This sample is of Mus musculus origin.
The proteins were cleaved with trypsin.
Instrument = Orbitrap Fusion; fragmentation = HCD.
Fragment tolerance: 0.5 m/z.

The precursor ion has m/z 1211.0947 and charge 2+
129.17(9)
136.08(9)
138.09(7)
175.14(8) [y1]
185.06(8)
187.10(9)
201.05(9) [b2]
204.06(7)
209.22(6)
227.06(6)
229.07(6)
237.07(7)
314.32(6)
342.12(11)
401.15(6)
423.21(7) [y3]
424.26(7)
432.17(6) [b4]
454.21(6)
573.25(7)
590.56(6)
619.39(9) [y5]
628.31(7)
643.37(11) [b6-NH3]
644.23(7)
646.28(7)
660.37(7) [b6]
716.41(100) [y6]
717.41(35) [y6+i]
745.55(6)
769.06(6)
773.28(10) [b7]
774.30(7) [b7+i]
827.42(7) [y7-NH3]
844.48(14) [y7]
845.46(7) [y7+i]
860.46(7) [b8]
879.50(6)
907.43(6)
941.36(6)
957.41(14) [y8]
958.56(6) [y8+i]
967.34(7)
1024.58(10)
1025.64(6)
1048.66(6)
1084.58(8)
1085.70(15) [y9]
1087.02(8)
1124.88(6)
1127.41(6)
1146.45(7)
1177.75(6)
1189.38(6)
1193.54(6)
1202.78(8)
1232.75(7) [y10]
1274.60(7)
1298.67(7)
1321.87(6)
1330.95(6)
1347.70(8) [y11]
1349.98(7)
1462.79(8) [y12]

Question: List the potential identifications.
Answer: {"LSCQPMLSVDDFQLQPPVTFR": "good"}

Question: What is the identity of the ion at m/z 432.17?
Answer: For m/z 432.17, the assignment is b4: the first 4 residues (LSCQ), charge 1+.

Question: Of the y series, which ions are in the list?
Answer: y1, y3, y5, y6, y7, y8, y9, y10, y11 and y12.